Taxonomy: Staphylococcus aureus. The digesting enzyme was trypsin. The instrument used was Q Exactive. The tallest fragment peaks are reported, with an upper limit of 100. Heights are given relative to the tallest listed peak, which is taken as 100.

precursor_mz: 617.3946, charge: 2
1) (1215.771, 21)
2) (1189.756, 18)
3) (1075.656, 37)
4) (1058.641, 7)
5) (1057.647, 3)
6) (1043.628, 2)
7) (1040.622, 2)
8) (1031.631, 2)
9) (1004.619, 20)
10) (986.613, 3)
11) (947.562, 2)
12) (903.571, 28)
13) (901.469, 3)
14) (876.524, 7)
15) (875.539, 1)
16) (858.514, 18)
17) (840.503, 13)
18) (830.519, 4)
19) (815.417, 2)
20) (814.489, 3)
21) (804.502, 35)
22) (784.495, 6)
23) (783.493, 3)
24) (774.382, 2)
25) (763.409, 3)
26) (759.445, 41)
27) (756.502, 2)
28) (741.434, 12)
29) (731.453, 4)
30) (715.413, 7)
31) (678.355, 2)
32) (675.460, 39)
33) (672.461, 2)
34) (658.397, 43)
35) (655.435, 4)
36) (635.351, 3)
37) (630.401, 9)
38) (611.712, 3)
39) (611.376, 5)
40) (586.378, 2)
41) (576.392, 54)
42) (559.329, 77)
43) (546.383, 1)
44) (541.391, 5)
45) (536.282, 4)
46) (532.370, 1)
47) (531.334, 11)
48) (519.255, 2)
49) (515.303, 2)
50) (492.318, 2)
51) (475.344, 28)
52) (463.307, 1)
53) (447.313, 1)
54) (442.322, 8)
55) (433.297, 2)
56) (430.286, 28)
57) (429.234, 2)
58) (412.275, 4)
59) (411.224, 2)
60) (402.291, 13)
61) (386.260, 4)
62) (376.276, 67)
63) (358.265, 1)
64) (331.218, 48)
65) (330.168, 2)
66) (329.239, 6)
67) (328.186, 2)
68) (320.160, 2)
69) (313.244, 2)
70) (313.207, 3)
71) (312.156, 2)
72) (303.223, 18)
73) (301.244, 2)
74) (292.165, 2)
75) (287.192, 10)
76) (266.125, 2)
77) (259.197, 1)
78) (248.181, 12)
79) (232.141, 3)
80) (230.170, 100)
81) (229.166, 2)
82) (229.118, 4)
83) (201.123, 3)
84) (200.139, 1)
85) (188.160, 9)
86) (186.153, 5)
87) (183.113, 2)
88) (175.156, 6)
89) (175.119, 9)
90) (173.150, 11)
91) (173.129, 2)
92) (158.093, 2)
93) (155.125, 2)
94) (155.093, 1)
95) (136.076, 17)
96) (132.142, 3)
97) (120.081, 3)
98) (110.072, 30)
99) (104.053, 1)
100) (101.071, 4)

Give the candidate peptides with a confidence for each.
[TMT6plex]-TVEVTVK[TMT6plex]
How sure: 0.99
Other candidates: n/a

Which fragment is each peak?
int VT-28 173.129 | int VT-18 183.113 | int VT 201.123 | int VE 229.118 | intact tag 230.170 | a1 303.223 | int EVT-18 312.156 | int VEV 328.186 | int EVT 330.168 | b1 331.218 | y1-18 358.265 | y1 376.276 | a2 402.291 | b2-18 412.275 | int VEVT 429.234 | b2 430.286 | y2 475.344 | a3 531.334 | b3 559.329 | y3 576.392 | a4 630.401 | b4 658.397 | y4 675.460 | a5 731.453 | b5-18 741.434 | b5 759.445 | y5 804.502 | a6 830.519 | b6-18 840.503 | b6 858.514 | y6 903.571

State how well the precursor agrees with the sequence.
The calculated m/z equals 617.3946; accordingly, the error equals +0.1 ppm.

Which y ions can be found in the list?
y1, y2, y3, y4, y5 and y6.

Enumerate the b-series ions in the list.
b1, b2, b3, b4, b5 and b6.

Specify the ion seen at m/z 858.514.
The signal at m/z 858.514 is annotated b6: the first 6 residues (TVEVTV), charge 1+.